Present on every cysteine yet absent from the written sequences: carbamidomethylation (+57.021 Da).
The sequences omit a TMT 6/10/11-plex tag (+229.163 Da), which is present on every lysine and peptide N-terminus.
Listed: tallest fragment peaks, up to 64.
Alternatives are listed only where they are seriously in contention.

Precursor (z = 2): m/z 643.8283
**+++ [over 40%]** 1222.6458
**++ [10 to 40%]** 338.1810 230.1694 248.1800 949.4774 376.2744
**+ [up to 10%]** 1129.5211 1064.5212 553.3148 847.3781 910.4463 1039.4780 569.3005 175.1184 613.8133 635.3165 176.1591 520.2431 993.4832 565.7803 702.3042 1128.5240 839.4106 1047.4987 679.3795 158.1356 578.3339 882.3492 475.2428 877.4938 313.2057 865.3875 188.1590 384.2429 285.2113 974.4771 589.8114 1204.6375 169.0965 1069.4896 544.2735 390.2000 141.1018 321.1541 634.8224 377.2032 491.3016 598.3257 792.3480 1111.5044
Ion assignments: 376.27 [y1]; 491.30 [y2]; 578.33 [y3]; 679.38 [y4]; 839.41 [y5]; 910.45 [y6]; 377.20 [b1]; 384.24 [b2-CH4SO]; 544.27 [b3-CH4SO]; 847.38 [b6-CH4SO]; 634.82 [precursor-H2O^2+]; 635.32 [precursor-NH3^2+]; 230.17 [cleaved tag]
Call: M[Oxidation]ACTSDK
Estimated confidence: 90%
Mods: oxidation on M1
Theoretical neutral mass: 1285.6412 Da
Explained intensity: 18%
Cleavages seen: 6 of 6
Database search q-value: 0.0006
Taxon: Nematostella vectensis
Neutral mass: 1285.642 Da
Order taken from the database: none

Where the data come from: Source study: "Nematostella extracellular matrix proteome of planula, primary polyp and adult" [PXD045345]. The sample was taken from Nematostella vectensis. Experimental condition: material: decellularized mesoglea (extracellular matrix). Digestion enzyme: trypsin. For these measurements the instrument was Q Exactive.